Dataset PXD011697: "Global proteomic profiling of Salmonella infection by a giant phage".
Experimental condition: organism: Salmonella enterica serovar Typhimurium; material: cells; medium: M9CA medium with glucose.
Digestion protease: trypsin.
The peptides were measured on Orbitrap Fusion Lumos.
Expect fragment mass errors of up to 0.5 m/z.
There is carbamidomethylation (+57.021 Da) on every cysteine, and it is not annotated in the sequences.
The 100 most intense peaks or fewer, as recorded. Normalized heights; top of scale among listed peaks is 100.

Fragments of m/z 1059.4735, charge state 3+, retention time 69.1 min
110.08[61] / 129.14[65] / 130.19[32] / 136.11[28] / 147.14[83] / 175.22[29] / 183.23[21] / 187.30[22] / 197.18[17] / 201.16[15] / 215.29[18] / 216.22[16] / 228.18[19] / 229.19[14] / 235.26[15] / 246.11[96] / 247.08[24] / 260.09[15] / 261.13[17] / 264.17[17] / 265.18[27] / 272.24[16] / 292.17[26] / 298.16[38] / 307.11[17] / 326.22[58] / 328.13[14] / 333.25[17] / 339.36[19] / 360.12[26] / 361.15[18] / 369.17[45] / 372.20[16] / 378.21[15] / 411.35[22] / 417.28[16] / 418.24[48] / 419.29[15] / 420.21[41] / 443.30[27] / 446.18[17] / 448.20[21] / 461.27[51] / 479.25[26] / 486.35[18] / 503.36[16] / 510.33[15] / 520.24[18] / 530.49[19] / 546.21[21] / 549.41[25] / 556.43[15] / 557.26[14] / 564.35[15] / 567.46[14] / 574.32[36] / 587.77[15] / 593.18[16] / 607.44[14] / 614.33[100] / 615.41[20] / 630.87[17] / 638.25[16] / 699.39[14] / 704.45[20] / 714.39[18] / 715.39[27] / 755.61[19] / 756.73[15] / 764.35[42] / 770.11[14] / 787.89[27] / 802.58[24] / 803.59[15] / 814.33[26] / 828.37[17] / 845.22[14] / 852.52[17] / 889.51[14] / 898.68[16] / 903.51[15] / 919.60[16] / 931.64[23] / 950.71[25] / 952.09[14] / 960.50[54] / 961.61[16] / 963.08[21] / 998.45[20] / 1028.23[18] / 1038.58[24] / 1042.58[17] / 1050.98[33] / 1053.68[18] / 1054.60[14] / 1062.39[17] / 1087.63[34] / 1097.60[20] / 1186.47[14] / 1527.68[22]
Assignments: 110.08 [H immonium] | 129.14 [y_1-H2O] | 136.11 [Y immonium] | 147.14 [y_1] | 228.18 [y_2-H2O] | 246.11 [y_2] | 264.17 [a_2] | 292.17 [b_2] | 418.24 [y_4] | 419.29 [y_4 isotope] | 420.21 [b_3] | 549.41 [y_11²⁺] | 614.33 [y_6] | 615.41 [y_6 isotope] | 638.25 [b_5] | 715.39 [y_7] | 787.89 [y_15²⁺] | 802.58 [y_8] | 803.59 [y_8 isotope] | 903.51 [y_9] | 950.71 [y_18²⁺] | 960.50 [y_10] | 961.61 [y_10 isotope] | 1053.68 [precursor-H2O³⁺] | 1062.39 [b_9] | 1097.60 [y_11]
Call: CMQM[Oxidation]AMHGVNTPIDYLNSHGTSTPVGDVK
Confidence: 85%
Molecular formula: C132H210N38O45S4
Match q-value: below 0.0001
Measured neutral mass: 3175.399 Da
Residues whose order the peaks leave open: C1-M2, M4-A5, M6-V9, N10-T11, P12-D14, Y15-S18, P24-V25, G26-D27